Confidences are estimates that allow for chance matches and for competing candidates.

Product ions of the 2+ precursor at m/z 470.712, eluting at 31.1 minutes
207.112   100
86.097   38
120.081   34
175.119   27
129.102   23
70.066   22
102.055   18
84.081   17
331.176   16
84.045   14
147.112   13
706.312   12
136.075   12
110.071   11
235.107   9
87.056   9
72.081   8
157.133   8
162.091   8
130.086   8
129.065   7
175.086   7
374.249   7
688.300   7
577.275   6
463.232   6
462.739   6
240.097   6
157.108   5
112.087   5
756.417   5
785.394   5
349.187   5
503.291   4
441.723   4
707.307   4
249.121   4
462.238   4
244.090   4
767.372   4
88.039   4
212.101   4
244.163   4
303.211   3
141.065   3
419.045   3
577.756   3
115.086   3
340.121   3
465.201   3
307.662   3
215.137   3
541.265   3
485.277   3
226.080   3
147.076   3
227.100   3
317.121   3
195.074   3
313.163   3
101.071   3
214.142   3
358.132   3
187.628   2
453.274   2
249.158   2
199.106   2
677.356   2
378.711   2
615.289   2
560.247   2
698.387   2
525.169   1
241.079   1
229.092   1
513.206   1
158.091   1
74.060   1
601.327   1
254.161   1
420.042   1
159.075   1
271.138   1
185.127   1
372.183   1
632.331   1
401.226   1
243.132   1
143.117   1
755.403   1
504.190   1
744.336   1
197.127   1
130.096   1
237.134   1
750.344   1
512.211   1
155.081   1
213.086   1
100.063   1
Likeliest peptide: SFENNW(+15.99)K
Confidence: 0.75
Next best: n/a
Marked peaks:
207.11 a2
120.08 immonium F
129.10 y1-H2O
102.06 immonium E
84.08 immonium K-NH3
331.18 y2-H2O
84.05 immonium E-H2O
147.11 y1
706.31 y5
235.11 b2
87.06 immonium N
130.09 y1-NH3
688.30 y5-H2O
577.28 y4
463.23 y3
349.19 y2
560.25 y4-NH3

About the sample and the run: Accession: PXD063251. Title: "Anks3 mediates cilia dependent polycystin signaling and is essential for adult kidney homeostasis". The sample was sourced from Mus musculus. Experimental condition: strain: Pkd1 flox/flox; Pax8rtTA; TetOCre; material: primary kidney cell culture; extract: anti-Anks3 immunoprecipitate, 75 kDa gel band. Proteins were cut into peptides with trypsin. MS used: Q Exactive Plus.